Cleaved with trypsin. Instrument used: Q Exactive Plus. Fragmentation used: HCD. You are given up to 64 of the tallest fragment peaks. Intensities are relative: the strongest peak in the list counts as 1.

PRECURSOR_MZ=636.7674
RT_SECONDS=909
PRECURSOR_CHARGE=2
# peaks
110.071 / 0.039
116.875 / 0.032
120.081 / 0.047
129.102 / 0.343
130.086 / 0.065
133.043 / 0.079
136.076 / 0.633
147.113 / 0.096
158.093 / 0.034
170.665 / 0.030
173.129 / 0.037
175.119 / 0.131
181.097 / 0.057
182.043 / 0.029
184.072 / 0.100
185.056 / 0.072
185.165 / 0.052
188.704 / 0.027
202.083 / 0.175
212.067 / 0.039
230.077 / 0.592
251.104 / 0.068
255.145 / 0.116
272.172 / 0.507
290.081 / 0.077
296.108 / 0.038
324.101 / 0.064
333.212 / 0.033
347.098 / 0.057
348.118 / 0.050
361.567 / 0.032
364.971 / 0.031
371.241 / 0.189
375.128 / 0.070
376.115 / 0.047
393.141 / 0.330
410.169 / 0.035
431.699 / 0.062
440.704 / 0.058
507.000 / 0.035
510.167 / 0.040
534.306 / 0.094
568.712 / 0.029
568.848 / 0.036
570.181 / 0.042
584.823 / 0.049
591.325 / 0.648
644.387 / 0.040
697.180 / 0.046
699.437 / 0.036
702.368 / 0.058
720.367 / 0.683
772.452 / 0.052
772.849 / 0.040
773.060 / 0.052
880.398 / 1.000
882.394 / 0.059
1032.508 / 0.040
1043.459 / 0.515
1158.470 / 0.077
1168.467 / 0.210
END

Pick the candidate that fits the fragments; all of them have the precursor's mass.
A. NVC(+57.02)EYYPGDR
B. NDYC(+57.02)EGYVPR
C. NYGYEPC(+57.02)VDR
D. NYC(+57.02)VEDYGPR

Answer: B

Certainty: 0.99
Marked peaks: 880.398 -> y7, 720.367 -> y6, 591.325 -> y5, 136.076 -> imm. Y, 230.077 -> b2, 1043.459 -> y8, 272.172 -> y2, 393.141 -> b3, 371.241 -> y3, 202.083 -> a2, 175.119 -> y1, 255.145 -> y2-NH3, 534.306 -> y4, 133.043 -> imm. C(cam), 290.081 -> int(C(+57.02)E), 375.128 -> b3-H2O, 324.101 -> int(YC(+57.02)), 431.699 -> y7-H2O++, 440.704 -> y7++, 376.115 -> b3-NH3, 510.167 -> int(YC(+57.02)EG), 212.067 -> b2-H2O, 296.108 -> int(YC(+57.02)-CO), 158.093 -> y1-NH3